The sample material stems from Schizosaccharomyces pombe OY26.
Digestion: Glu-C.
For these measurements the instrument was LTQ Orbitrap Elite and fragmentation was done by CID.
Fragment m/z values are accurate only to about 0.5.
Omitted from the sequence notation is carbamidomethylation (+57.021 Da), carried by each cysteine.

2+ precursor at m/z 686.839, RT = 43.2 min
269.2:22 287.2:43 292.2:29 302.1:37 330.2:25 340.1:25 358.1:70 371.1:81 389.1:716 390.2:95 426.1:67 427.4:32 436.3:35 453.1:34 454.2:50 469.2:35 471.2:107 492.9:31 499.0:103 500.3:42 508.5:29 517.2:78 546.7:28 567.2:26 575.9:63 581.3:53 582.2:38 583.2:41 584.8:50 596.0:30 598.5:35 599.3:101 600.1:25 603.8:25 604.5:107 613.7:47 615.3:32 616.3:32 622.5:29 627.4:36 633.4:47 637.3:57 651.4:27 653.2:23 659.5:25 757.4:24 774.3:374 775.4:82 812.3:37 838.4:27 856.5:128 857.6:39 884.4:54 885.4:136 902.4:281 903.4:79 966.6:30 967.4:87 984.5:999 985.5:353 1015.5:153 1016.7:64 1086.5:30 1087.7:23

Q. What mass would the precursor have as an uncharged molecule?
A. Result 1371.663 Da; calc: (m/z − 1.00728) × 2.

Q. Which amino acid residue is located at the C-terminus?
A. E, that is, glutamate.

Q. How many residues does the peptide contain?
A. 13 amino acid residues.

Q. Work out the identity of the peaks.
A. b9 (984.5); y4 (389.1); y7 (774.3); b9 isotope (985.5); y8 (902.4); y9 (1015.5); y8-NH3 (885.4); b8 (856.5); b5 (471.2); b6 (599.3); y4 isotope (390.2); b9-NH3 (967.4); y7 isotope (775.4); y4-H2O (371.1); y8 isotope (903.4); y5 (517.2); b4 (358.1); y9 isotope (1016.7); y8-H2O (884.4); b6-H2O (581.3); b5-NH3 (454.2); b3 (287.2); b8 isotope (857.6); y10 (1086.5); y3 (292.2); b8-H2O (838.4); b4-H2O (340.1); b6 isotope (600.1); a4 (330.2); y10 isotope (1087.7)

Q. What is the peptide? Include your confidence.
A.
#1 ATNALQKEQPSGE: very strong, 99%

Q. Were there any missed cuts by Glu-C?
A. Missed cleavages: 1; C-terminal to E8.

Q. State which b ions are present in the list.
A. b3, b4, b5, b6, b8 and b9.